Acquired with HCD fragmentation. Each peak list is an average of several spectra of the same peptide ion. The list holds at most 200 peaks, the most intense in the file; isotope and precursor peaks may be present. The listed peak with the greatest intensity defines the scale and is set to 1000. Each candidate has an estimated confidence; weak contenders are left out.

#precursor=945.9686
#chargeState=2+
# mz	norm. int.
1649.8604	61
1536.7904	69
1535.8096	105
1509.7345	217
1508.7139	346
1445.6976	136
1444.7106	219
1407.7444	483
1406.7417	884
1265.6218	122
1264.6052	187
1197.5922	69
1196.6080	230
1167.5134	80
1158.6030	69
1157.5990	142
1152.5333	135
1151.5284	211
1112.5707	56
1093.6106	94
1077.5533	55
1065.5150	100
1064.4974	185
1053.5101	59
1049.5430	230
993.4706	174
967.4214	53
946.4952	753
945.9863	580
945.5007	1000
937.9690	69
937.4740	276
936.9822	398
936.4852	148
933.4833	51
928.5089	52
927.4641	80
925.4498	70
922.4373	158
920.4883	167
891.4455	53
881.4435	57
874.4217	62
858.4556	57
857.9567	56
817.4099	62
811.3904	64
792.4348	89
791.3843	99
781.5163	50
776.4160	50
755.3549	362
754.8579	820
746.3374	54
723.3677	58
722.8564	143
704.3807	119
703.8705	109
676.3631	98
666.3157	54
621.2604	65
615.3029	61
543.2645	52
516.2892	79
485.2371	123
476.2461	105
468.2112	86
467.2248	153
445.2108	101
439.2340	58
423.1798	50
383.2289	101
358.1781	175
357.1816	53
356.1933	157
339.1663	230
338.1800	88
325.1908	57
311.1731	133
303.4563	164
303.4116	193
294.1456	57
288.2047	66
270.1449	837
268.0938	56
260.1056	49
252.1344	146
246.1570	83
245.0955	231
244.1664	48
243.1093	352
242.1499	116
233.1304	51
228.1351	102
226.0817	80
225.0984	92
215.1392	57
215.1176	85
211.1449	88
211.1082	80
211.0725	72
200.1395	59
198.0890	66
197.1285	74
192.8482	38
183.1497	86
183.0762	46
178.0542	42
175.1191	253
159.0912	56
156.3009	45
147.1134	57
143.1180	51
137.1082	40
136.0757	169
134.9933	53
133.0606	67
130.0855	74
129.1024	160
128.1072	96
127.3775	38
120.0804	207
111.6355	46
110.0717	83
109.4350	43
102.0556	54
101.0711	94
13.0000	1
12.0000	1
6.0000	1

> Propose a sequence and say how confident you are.
(+42.01)-LNIPM(+15.99)LSAAMDTVTEAR
Confidence: almost certain, 98%

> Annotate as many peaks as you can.
175.1191 y(1)+ | 246.1570 y(2)+ | 476.2461 y(4)+ | 676.3631 y(6)+ | 791.3843 y(7)+ | 922.4373 y(8)+ | 993.4706 y(9)+ | 1064.4974 y(10)+ | 1151.5284 y(11)+ | 1264.6052 y(12)+ | 1508.7139 y(14)+ | 754.8579 y(14)++ | 811.3904 y(15)++ | 270.1449 b(2)+ | 383.2289 b(3)+ | 357.1816 y(3)-H2O+ | 358.1781 y(3)-NH3+ | 1444.7106 y(14)-CH4SO+ | 722.8564 y(14)-CH4SO++ | 746.3374 y(14)-NH3++ | 252.1344 b(2)-H2O+ | 723.3677 b(6)-NH3+ | 881.4435 b(8)-NH3+ | 128.1072 a(1)+ | 242.1499 a(2)+ | 936.9822 p-H2O++ | 325.1908 internal-NIP | 445.2108 internal-PM(+15.99)LS | 102.0556 immonium E | 755.3549 y(14)++ 13C | 937.4740 p-H2O++ 13C | 937.9690 p-H2O++ 13C2 | 1065.5150 y(10)+ 13C | 1152.5333 y(11)+ 13C | 1265.6218 y(12)+ 13C | 1445.6976 y(14)-CH4SO+ 13C | 1509.7345 y(14)+ 13C

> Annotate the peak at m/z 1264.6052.
That's y(12)+ at m/z 1264.6052, in other words the last 12 residues (LSAAMDTVTEAR), charge 1+.

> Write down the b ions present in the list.
b2 and b3.

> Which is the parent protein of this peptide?
Inosine-5'-monophosphate dehydrogenase (guaB, P0ADG7), residues 40 to 56.